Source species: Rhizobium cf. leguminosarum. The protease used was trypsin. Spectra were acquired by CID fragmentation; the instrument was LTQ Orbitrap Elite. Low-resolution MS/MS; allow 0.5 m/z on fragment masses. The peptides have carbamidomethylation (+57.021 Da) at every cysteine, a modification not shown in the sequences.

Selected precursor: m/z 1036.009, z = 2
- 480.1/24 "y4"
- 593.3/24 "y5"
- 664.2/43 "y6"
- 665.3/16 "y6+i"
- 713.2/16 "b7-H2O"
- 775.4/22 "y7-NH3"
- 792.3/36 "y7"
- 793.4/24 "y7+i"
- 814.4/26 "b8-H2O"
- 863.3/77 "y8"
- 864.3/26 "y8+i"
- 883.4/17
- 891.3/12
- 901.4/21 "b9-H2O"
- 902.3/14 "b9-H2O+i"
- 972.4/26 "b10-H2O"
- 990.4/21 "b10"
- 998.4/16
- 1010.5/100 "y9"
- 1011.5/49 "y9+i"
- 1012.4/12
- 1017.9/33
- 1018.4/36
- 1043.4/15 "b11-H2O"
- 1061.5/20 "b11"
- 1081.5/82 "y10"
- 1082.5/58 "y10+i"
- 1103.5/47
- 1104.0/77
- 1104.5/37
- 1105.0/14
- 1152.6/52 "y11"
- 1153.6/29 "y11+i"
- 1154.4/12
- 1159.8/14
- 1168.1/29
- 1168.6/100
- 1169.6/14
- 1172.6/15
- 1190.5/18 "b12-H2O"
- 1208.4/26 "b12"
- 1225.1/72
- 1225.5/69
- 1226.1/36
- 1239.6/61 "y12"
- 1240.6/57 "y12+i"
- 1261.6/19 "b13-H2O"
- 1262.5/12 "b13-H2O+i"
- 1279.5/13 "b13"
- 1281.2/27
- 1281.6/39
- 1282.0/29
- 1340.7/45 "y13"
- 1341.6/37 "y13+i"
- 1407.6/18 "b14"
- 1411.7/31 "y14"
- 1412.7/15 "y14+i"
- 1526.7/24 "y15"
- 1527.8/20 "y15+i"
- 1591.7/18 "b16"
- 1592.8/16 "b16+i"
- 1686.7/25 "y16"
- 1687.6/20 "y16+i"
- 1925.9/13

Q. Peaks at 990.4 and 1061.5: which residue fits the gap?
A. Here the gap is 71.1, a match for alanine (A) with its residue mass of 71.0.

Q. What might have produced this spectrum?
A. GLTICDATSAAFAQALDFAK - 99%

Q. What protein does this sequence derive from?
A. phosphoserine transaminase (A4A59_34445, A0A154I9F8, Rhizobium leguminosarum), residues 165 to 184; it is shared, with other genes numbering 9.

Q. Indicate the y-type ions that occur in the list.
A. y4, y5, y6, y7, y8, y9, y10, y11, y12, y13, y14, y15 and y16.